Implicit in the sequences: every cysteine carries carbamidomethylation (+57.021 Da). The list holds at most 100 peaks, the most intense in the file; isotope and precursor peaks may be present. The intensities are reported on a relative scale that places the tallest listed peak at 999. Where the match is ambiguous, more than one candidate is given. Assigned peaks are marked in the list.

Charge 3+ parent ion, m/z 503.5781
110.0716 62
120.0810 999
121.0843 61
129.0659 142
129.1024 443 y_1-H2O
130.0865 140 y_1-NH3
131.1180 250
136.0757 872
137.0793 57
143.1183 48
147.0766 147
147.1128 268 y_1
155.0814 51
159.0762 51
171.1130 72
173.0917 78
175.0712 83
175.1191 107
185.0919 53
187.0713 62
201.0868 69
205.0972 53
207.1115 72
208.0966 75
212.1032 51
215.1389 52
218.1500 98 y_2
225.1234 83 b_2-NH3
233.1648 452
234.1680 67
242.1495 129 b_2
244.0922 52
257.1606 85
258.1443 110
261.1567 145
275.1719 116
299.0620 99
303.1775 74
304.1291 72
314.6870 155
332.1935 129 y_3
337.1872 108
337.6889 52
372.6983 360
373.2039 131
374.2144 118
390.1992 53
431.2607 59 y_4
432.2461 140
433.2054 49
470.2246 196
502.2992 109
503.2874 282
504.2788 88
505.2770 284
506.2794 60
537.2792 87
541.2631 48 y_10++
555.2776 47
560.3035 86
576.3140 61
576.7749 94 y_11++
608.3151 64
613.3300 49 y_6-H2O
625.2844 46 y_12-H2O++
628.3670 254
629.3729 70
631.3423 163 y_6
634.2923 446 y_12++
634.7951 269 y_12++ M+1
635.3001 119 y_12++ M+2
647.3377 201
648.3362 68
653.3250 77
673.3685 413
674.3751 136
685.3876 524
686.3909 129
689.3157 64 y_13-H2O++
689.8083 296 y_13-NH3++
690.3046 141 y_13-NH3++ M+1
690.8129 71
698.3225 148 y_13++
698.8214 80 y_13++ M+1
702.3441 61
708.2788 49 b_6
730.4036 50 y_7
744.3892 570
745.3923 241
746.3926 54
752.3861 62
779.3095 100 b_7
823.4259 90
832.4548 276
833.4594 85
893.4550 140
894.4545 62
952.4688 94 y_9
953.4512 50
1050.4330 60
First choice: LQDAEEAVEAVNAK with a sodium ion in place of a proton (+21.982 Da); the site is not settled
How sure: probable, 90%
Other candidates: -
Neutral mass: 1507.712 Da

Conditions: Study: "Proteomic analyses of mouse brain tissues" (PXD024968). Sample from Mus musculus. Digestion protease: trypsin. Precursors were fragmented using HCD; instrument: Q Exactive HF.